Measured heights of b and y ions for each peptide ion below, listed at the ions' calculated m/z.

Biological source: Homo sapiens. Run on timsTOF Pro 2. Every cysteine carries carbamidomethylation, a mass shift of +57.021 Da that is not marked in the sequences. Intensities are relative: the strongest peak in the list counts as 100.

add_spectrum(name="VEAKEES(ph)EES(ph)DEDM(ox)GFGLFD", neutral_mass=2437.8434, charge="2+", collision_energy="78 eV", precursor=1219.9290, Mz=[229.118, 281.113, 300.155, 394.197, 428.250, 451.219, 557.293, 598.287, 655.309, 686.336, 802.344, 853.334, 917.371, 982.377, 1046.414, 1111.419, 1161.440, 1278.417, 1328.439, 1393.444, 1457.481, 1522.487, 1637.514, 1753.522, 1784.549, 1841.571, 1988.639], abundance=[52, 100, 39, 39, 45, 66, 54, 53, 53, 38, 35, 45, 33, 41, 74, 25, 37, 12, 24, 6, 23, 16, 31, 8, 23, 38, 16], annotation=["b2", "y2", "b3", "y3", "b4", "y4", "b5", "y5", "y6", "b6", "y7", "b7", "y8", "b8", "y9", "b9", "y10", "b10", "y11", "b11", "y12", "b12", "b13", "y14", "b14", "b15", "b16"])

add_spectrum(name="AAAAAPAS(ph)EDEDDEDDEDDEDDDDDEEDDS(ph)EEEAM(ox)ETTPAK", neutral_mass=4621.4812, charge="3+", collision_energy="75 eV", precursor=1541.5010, Mz=[214.119, 218.150, 285.156, 315.203, 356.193, 416.250, 453.246, 517.298, 524.283, 646.341, 793.376, 820.324, 824.800, 864.413, 889.322, 935.351, 953.843, 993.456, 1064.393, 1068.870, 1122.498, 1126.383, 1179.420, 1241.410, 1251.541, 1294.447, 1305.932, 1363.445, 1418.539, 1420.958, 1423.490, 1538.517, 1542.993, 1600.507, 1648.593, 1653.544, 1665.028, 1777.636, 1780.055, 1782.586, 1844.576, 1897.613, 1906.678], abundance=[36, 37, 35, 86, 88, 100, 35, 33, 67, 51, 57, 29, 49, 91, 40, 23, 21, 32, 28, 27, 31, 23, 35, 36, 5, 23, 19, 34, 24, 31, 32, 35, 31, 19, 37, 16, 21, 19, 17, 24, 24, 18, 27], annotation=["b3", "y2", "b4", "y3", "b5", "y4", "b6", "y5", "b7", "y6", "y7", "b9", "y14++", "y8", "y15++", "b10", "y16++", "y9", "b11", "y18++", "y10", "y19++", "b12", "y21++", "y11", "b13", "y22++", "y23++", "y12", "y24++", "b14", "b15", "y26++", "y27++", "y14", "b16", "y28++", "y15", "y30++", "b17", "y31++", "b18", "y16"])

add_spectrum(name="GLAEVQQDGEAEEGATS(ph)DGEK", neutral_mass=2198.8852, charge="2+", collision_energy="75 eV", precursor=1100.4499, Mz=[171.113, 242.150, 276.155, 333.177, 371.193, 448.204, 470.261, 598.320, 615.202, 716.250, 726.378, 787.287, 841.405, 844.308, 898.427, 973.351, 1027.469, 1098.506, 1102.394, 1173.431, 1227.549, 1302.473, 1356.591, 1359.495, 1413.613, 1474.522, 1484.650, 1585.698, 1602.580, 1730.639, 1829.707, 1867.723, 1958.750], abundance=[44, 70, 71, 99, 100, 27, 63, 34, 43, 46, 22, 53, 62, 51, 36, 19, 52, 35, 25, 12, 68, 5, 26, 58, 27, 34, 28, 28, 35, 13, 35, 5, 20], annotation=["b2", "b3", "y2", "y3", "b4", "y4", "b5", "b6", "y5", "y6", "b7", "y7", "b8", "y8", "b9", "y9", "b10", "b11", "y10", "y11", "b12", "y12", "b13", "y13", "b14", "y14", "b15", "b16", "y15", "y16", "y17", "b18", "y18"])

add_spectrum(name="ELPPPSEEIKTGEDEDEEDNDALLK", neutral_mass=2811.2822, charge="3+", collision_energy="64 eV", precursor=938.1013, Mz=[243.134, 260.197, 340.187, 373.281, 444.318, 611.322, 673.388, 750.367, 788.415, 917.457, 967.447, 1046.500, 1096.490, 1140.006, 1161.527, 1188.532, 1237.059, 1285.585, 1290.570, 1405.597, 1407.700, 1591.661, 1692.708, 1820.803], abundance=[88, 74, 93, 62, 100, 44, 49, 73, 41, 51, 54, 50, 42, 61, 66, 60, 86, 67, 34, 23, 52, 33, 46, 53], annotation=["b2", "y2", "b3", "y3", "y4", "b11++", "y6", "b7", "y7", "y8", "y17++", "y9", "y19++", "y20++", "y10", "y21++", "y22++", "y23++", "y11", "y12", "b13", "y14", "y15", "y16"])

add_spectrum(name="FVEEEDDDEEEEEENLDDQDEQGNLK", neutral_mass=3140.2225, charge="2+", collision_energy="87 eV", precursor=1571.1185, Mz=[247.144, 260.197, 431.261, 505.229, 559.320, 634.272, 688.362, 749.299, 803.389, 864.326, 931.448, 979.353, 1046.475, 1108.395, 1161.502, 1237.438, 1274.586, 1388.629, 1495.523, 1517.671, 1646.714, 1753.608, 1775.757, 1867.651], abundance=[47, 53, 100, 70, 19, 59, 58, 23, 36, 37, 36, 46, 24, 22, 46, 53, 57, 27, 37, 17, 16, 39, 21, 9], annotation=["b2", "y2", "y4", "b4", "y5", "b5", "y6", "b6", "y7", "b7", "y8", "b8", "y9", "b9", "y10", "b10", "y11", "y12", "b12", "y13", "y14", "b14", "y15", "b15"])